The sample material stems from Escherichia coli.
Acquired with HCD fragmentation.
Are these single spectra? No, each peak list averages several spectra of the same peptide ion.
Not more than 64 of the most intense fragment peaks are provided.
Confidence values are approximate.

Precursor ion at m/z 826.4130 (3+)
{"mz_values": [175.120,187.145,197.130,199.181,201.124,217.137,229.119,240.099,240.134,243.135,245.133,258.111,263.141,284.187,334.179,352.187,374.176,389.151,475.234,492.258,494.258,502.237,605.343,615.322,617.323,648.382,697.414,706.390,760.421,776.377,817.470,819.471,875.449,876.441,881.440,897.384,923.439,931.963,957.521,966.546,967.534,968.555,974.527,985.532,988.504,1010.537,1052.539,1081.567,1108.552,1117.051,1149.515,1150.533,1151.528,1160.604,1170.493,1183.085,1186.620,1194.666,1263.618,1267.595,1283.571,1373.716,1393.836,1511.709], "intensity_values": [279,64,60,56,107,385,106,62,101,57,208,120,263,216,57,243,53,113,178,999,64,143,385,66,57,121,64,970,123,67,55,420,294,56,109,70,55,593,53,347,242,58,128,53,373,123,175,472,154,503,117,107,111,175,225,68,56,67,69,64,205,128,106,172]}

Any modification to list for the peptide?
Yes, it bears a sodium ion in place of a proton on E10.

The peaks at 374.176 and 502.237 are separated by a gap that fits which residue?
The spacing of 128.061 matches glutamine (Q), whose residue mass is 128.059.

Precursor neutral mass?
First m/z − 1.00728, then × 3: 2476.217 Da.

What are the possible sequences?
LMEQITTSDELIDFLTLPGYR + a sodium ion in place of a proton (+21.982 Da) (site open) (prob. 99%)

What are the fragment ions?
175.120 (y1), 201.124 (int(ID-CO)), 217.137 (a2), 229.119 (int(ID)), 240.099 (int(EQ-H2O)), 245.133 (b2), 258.111 (int(EQ)), 374.176 (b3), 389.151 (int(MEQ)), 475.234 (y4-NH3), 492.258 (y4), 502.237 (b4), 605.343 (y5), 615.322 (b5), 706.390 (y6), 819.471 (y7), 881.440 (y15 2+), 923.439 (y16-NH3 2+), 931.963 (y16 2+), 966.546 (y8), 967.534 (y8 isotope), 988.504 (y17 2+), 1052.539 (y18 2+), 1081.567 (y9), 1108.552 (y19-NH3 2+), 1117.051 (y19 2+), 1170.493 (b10), 1194.666 (y10), 1283.571 (b11), 1511.709 (b13)

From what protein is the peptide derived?
Malate synthase A (aceB, P08997), residues 510 to 530.